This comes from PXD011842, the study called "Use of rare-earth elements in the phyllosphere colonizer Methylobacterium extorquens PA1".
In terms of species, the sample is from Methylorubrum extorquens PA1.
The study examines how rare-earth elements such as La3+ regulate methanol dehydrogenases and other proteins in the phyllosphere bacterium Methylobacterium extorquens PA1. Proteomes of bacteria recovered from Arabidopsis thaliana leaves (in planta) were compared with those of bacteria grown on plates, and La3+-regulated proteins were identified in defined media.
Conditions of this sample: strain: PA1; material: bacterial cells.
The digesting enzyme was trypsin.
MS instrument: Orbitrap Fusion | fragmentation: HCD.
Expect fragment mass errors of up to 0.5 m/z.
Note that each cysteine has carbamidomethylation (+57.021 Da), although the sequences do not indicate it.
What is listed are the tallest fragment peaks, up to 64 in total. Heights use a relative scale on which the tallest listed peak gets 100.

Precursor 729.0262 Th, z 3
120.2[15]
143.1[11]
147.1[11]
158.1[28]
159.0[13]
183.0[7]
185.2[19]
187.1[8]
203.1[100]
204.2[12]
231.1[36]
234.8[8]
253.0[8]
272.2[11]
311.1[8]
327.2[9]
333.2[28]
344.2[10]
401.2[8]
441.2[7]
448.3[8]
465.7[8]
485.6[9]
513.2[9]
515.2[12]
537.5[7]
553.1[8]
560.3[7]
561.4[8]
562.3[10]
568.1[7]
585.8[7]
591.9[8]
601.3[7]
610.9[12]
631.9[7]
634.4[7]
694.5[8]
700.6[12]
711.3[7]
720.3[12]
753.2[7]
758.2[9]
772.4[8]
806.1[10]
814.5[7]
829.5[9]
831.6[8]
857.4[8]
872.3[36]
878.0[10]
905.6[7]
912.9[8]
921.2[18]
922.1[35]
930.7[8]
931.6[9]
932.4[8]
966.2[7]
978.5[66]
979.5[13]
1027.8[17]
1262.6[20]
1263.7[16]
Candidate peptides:
#1 MVIVDIDHPDVENFIDWK: 99%
Chemical formula: C100H149N23O30S; Calculated monoisotopic mass: 2184.0561 Da; Share of listed intensity explained: 46%; Backbone bonds with an ion: 12 of 17; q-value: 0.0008; Observed mass: 2184.057 Da
Peak assignments:
* 120.2 = Imm-F
* 147.1 = y_1
* 203.1 = a_2
* 231.1 = b_2
* 333.2 = y_2
* 344.2 = b_3
* 448.3 = y_3
* 561.4 = y_4
* 631.9 = y_10(2+)
* 700.6 = y_11(2+)
* 758.2 = y_12(2+)
* 814.5 = y_13(2+)
* 872.3 = y_14(2+)
* 978.5 = y_16(2+)
* 1027.8 = y_17(2+)
* 1262.6 = y_10
* 1263.7 = y_10 isotope